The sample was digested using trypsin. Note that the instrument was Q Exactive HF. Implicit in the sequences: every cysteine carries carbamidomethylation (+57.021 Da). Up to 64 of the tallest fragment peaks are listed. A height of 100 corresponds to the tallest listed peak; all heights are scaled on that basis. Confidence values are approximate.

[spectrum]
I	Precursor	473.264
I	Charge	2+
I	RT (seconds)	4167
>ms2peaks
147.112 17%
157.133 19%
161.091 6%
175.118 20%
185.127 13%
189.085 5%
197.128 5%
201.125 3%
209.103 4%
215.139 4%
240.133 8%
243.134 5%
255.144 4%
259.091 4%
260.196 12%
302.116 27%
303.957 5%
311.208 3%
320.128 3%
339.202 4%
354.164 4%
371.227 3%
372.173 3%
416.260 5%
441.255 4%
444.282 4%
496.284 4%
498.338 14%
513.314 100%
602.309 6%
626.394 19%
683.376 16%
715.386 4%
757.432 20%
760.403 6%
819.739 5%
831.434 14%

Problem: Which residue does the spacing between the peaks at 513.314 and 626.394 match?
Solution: Spacing 113.080 -> leucine or isoleucine (L/I), residue mass 113.084.

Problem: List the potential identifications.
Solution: {"STMLPAAVR": 0.99}

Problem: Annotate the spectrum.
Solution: 161.091 [a2], 175.118 [y1], 189.085 [b2], 240.133 [internal PAA], 302.116 [b3-H2O], 320.128 [b3], 339.202 [internal PAAV], 416.260 [y4], 496.284 [y5-NH3], 513.314 [y5], 626.394 [y6], 757.432 [y7]

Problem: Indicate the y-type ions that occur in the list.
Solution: y1, y4, y5, y6 and y7.